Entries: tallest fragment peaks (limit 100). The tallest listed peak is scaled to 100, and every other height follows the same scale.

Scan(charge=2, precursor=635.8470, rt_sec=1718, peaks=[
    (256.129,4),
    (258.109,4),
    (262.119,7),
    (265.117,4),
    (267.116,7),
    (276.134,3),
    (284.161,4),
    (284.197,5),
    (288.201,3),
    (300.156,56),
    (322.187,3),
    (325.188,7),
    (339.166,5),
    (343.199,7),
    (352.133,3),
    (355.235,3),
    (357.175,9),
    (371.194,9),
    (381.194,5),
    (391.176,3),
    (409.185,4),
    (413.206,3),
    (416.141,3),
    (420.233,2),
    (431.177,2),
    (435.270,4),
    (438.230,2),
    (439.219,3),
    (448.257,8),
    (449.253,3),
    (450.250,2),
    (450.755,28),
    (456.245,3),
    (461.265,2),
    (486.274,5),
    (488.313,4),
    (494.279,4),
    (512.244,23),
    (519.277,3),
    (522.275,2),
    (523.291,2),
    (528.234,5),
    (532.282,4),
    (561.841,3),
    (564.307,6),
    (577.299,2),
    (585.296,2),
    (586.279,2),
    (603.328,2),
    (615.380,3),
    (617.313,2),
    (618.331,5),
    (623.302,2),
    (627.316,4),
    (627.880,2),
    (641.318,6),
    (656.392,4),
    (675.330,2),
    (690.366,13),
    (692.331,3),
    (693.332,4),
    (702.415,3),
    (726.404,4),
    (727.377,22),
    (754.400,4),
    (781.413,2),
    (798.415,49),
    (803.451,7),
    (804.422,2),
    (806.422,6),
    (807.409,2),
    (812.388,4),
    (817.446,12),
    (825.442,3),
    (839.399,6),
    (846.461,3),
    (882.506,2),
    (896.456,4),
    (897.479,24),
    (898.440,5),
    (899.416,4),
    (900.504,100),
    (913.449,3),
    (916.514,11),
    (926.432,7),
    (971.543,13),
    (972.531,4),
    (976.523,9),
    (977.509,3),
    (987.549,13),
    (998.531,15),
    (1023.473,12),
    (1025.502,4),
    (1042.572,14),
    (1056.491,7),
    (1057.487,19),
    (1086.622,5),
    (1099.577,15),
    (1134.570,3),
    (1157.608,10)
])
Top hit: LDAAPLSDDLLK (0.99)
Modified residues: none | Intensity explained: 37% | Measured neutral mass: 1269.679 Da | Stretches of unproven order: S7-D8, D9-K12
Matched peaks: 258.109 -> int. DAA, 300.156 -> b(3), 343.199 -> a(4), 371.194 -> b(4), 413.206 -> int. PLSD, 431.177 -> int. LSDD, 450.755 -> y(8)^2, 486.274 -> y(9)^2, 488.313 -> y(4), 528.234 -> int. PLSDD, 641.318 -> int. PLSDDL, 690.366 -> y(6), 803.451 -> y(7), 900.504 -> y(8), 971.543 -> y(9), 1042.572 -> y(10), 1157.608 -> y(11)
Looks chimeric with: TATTVAYEIFR, charge 2, m/z 636.34; its peaks: 322.187 -> y(2), 435.270 -> y(3), 727.377 -> y(5), 798.415 -> y(6), 897.479 -> y(7), 998.531 -> y(8), 1099.577 -> y(9)

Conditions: Species: Myxococcus xanthus DK 1622. The protease used was trypsin. The spectra come from Orbitrap Exploris 480, and fragmentation was by HCD.